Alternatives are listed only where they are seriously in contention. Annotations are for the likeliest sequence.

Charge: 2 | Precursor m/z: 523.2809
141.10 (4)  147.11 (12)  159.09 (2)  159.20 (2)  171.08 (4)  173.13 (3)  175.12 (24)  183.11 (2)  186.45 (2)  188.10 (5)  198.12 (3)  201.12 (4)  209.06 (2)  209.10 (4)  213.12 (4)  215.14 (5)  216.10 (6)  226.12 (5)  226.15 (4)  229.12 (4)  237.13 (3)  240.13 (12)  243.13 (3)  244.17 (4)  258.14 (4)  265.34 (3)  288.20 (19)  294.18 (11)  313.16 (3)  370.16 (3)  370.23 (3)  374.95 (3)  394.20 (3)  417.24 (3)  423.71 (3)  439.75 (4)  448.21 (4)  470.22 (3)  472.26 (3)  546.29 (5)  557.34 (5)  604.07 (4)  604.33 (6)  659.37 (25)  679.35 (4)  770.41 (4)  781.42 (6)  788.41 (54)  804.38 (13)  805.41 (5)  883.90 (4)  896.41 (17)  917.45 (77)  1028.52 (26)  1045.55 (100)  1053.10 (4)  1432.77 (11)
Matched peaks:
175.12 y1 +R
288.20 y2 +I
417.24 y3 +E
546.29 y4 +E
659.37 y5 +L
788.41 y6 +E
917.45 y7 +E
258.14 b2 +KE
770.41 y6-18
240.13 b2-18
370.16 b3-17
1045.55 parent
215.14 int(EL-28)
243.13 int(EL)
Possible identities:
#1 KEELEEIR - 0.99
Formula: C44H76N12O17
Monoisotopic mass: 1044.5451 Da
Intensity explained: 60%
Bonds covered: 7 of 7
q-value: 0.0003
Observed mass: 1044.547 Da

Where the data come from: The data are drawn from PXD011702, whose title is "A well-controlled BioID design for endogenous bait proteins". Sample source (organism): Homo sapiens. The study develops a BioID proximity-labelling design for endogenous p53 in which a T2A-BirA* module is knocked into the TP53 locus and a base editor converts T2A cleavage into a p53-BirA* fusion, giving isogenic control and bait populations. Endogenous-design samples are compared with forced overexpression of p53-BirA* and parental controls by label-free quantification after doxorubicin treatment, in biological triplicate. Sample details: strain: HCT116; material: cells; treatment: doxorubicin and biotin; dose: doxorubicin 1 µM; biotin 50 µM; time: 24 h; medium: McCoy's 5A with dialyzed FBS; extract: streptavidin enrichment of biotinylated proteins. The digesting enzyme was trypsin. Instrument used: Q Exactive. Peaks come from MaxQuant's processed lists, in which most multiply charged fragments are given as 1+.